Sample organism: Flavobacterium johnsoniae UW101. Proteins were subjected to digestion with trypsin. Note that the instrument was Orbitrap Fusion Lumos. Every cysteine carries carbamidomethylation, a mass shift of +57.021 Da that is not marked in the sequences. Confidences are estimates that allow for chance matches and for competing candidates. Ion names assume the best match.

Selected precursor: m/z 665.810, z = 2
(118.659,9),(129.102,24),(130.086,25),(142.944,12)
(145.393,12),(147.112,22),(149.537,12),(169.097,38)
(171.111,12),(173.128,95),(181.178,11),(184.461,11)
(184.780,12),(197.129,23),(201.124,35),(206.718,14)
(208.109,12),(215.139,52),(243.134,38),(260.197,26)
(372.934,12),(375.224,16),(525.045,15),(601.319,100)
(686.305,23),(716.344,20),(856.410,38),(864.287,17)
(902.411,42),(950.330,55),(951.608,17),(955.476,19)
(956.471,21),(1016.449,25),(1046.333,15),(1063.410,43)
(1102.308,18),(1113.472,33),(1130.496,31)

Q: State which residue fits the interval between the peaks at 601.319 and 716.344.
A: Difference 115.025, in line with aspartate (D) (residue mass 115.027).

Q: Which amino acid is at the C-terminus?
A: That is lysine (K).

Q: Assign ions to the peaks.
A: 147.112: y1 +K, 260.197: y2 +I, 375.224: y3 +D, 601.319: y5 +PE, 716.344: y6 +D, 902.411: y8 +GE, 1016.449: y9 +N, 1130.496: y10 +N, 201.124: b2 +SI, 129.102: y1-18, 130.086: y1-17, 1113.472: y10-17, 173.128: a2

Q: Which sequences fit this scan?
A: {"SINNGEDPEDIK": "confident"}